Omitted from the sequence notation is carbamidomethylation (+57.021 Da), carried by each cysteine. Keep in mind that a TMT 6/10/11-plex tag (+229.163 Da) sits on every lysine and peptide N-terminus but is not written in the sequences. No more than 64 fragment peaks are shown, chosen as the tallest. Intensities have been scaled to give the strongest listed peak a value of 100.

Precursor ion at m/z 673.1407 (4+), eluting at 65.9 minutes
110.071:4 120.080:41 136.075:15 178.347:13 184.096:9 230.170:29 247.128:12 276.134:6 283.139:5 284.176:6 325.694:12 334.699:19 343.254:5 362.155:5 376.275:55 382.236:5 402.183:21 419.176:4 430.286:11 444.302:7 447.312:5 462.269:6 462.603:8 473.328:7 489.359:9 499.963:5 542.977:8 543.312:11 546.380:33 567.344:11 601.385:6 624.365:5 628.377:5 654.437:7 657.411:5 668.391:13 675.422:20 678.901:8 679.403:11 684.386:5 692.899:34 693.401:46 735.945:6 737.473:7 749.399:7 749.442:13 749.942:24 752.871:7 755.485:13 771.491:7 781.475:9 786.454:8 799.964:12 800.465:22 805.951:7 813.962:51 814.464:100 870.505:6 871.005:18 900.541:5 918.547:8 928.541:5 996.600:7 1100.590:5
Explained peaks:
- y1 +K, 376.275
- y2 +I, 489.359
- y3 +G, 546.380
- y4 +E, 675.422
- b7(2+), 628.377
- b8(2+) +E, 692.899
- b8(3+), 462.269
- b9(2+) +L, 749.442
- b9(3+), 499.963
- b10(2+) +E, 813.962
- b10(3+), 542.977
- b11(2+) +I, 870.505
- y4-H2O, 657.411
- y5-NH3, 786.454
- b8-NH3(2+), 684.386
- imm(F), 120.080
- intact tag, 230.170
- b8(3+) M+1, 462.603
- b10(3+) M+1, 543.312
- b8(2+) M+1, 693.401
- b9(2+) M+1, 749.942
Peptide call: RKPENTAELEIFQEGIK
Certainty: 99%
Could also be: none close
Modifications: only the fixed ones | Calculated monoisotopic mass: 2688.5419 Da | Error: -3.0 ppm | Matched intensity: 47% | From protein: HEAT repeat-containing protein 5A (HEATR5A, Q86XA9) | Location: 1909-1925 | Measured neutral mass: 2688.534 Da

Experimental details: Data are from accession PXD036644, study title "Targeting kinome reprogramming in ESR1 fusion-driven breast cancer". Organisms in this study: Homo sapiens and Mus musculus. The study profiles proteome, phosphoproteome and enriched kinome of estrogen receptor-positive breast cancer patient-derived xenograft tumors, including ESR1 fusion-driven models, to find kinase reprogramming that could be targeted. Tumors were compared in multiplexed TMT experiments with deep fractionation and by targeted kinobead assays. Enzyme used for proteolysis: trypsin. The mass spectrometer used was LTQ Orbitrap, with HCD as the fragmentation method.